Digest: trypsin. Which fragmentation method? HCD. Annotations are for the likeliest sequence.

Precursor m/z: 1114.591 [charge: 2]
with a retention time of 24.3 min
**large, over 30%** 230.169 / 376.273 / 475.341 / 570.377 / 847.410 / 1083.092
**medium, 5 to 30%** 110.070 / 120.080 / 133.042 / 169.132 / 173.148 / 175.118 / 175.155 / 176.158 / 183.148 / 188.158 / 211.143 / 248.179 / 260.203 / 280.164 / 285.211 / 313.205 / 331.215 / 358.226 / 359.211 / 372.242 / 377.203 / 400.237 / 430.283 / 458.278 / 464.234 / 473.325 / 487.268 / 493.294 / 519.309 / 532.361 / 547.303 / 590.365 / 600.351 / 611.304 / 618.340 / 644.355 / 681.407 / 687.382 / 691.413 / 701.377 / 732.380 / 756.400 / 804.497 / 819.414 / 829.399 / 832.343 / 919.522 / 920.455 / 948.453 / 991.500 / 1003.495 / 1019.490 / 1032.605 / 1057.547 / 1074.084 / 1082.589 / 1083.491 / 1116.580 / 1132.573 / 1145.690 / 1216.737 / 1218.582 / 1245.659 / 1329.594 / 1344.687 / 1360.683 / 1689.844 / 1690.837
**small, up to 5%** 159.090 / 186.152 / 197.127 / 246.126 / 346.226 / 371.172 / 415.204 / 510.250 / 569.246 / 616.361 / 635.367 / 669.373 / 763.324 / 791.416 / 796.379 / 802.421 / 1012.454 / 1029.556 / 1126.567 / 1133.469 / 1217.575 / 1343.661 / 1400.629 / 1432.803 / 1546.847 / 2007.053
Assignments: 376.273 = y1, 475.341 = y2, 590.365 = y3, 691.413 = y4, 804.497 = y5, 919.522 = y6, 1032.605 = y7, 1145.690 = y8, 1216.737 = y9, 1432.803 = y11, 1546.847 = y12, 377.203 = b1, 464.234 = b2, 611.304 = b3, 796.379 = b5, 1012.454 = b7, 1083.491 = b8, 600.351 = y9-NH3 2+, 400.237 = b2-CH4SO, 547.303 = b3-CH4SO, 618.340 = b4-CH4SO, 732.380 = b5-CH4SO, 819.414 = b6-CH4SO, 948.453 = b7-CH4SO, 1019.490 = b8-CH4SO, 1132.573 = b9-CH4SO, 1245.659 = b10-CH4SO, 1360.683 = b11-CH4SO, 1689.844 = b14-CH4SO, 1082.589 = p-CH4SO 2+, 120.080 = imm F, 230.169 = intact tag, 1083.092 = p-CH4SO 2+ iso1, 1690.837 = b14-CH4SO iso1
Best match: [+229.1629]-M[+15.9949]SFANSEAILDITDVK[+229.1629]
Confidence in the match: 99%
Lower-ranked matches: nothing close
Mods: a TMT 6/10/11-plex tag on the N-terminus, oxidation on M1 and a TMT 6/10/11-plex tag on K16
Molecular formula: C92[13C]8H164N20[15N]2O32S
Matched intensity: 57%
Bonds covered: 14 of 15
Order taken from the database: S6-E7